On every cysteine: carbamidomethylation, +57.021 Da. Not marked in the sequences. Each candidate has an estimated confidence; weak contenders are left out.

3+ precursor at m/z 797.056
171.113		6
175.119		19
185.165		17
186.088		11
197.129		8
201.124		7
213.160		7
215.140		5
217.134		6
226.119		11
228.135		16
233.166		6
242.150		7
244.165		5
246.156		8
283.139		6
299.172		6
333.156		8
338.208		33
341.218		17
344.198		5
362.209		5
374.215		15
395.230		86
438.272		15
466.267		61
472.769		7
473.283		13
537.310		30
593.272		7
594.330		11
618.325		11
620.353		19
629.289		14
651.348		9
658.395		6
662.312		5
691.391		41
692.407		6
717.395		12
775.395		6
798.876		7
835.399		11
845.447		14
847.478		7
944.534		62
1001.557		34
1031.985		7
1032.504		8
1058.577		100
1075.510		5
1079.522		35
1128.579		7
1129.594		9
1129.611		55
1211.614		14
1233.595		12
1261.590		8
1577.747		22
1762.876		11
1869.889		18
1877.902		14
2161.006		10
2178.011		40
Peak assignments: 175.119 = y1; 618.325 = y5; 717.395 = y6; 845.447 = y7; 1128.579 = y9; 1031.985 = y18^2; 213.160 = b2; 1075.510 = b11; 1261.590 = b12; 185.165 = a2; 1233.595 = a12
Ranked matches:
1. IVNGEDAIPGSWPWQVSLQDR with a sodium ion in place of a proton (+21.982 Da); the site is not settled (toss-up, 40%)

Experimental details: The sample under study is from Mus musculus. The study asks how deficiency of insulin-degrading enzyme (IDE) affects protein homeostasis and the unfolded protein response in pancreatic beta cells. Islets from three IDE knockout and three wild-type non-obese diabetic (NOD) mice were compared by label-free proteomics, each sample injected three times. Recorded for this sample: strain: NOD; material: pancreatic islets. Protease used: trypsin. Instrument: timsTOF. Charge deconvolution was applied to those fragments whose charge was readable.